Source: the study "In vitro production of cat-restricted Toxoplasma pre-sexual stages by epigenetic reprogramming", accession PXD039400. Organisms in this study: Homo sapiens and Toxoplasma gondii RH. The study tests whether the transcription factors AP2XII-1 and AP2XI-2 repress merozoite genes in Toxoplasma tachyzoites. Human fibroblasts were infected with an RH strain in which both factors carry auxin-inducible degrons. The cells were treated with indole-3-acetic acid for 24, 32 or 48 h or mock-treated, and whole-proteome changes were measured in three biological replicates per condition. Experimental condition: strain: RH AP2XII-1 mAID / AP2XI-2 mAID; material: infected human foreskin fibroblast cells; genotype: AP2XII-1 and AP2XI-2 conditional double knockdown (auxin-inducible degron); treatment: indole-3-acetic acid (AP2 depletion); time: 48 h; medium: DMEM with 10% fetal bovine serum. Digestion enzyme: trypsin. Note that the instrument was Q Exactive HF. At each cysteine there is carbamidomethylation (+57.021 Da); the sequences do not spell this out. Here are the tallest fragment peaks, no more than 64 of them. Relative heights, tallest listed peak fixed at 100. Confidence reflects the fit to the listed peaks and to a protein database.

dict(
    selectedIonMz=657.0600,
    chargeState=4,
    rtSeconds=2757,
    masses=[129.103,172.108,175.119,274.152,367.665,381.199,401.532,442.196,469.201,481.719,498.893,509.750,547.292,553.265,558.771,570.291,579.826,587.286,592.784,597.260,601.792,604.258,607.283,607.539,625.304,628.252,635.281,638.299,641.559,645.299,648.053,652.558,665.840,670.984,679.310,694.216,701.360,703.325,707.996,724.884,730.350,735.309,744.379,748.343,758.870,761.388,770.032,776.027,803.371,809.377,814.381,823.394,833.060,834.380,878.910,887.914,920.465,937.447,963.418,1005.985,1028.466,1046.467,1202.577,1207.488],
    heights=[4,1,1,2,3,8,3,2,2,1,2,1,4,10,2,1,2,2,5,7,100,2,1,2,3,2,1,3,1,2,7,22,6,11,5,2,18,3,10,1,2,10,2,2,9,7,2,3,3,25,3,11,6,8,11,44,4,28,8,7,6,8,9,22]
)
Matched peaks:
y11++: 601.792
y16++: 887.914
y17++: 937.447
y22+++: 809.377
b11-NH3: 1207.488
precursor-H2O++++: 652.558
y13++: 701.360
y18+++: 670.984
y16-H2O++: 878.910
y15++: 823.394
y10++: 553.265
b7-NH3: 735.309
y14++: 758.870
y11: 1202.577
b8-NH3: 834.380
b9-NH3: 963.418
y6++: 381.199
b6-H2O: 597.260
y6: 761.388
y18++: 1005.985
y23+++: 833.060
y12++: 665.840
y11-H2O++: 592.784
y4: 547.292
y11+++: 401.532
y17+++: 625.304
b7-H2O++: 367.665
y15-H2O++: 814.381
b13-H2O++: 703.325
y22++++ isotope: 607.539
y4++: 274.152
y5-NH3: 645.299
internal PSAAD: 442.196
b5-H2O: 469.201
y22++++: 607.283
b9-H2O++: 481.719
y9++: 509.750
y1: 175.119
a2: 172.108
Candidates:
  QATGEQHVEEDAKPSAADVDESRR, 0.99
Modifications: none | Formula: C105H169N35O44 | Monoisotopic mass: 2624.2063 Da | Error: +1.8 ppm | Bonds covered: 15 of 23 | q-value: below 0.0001 | Measured neutral mass: 2624.211 Da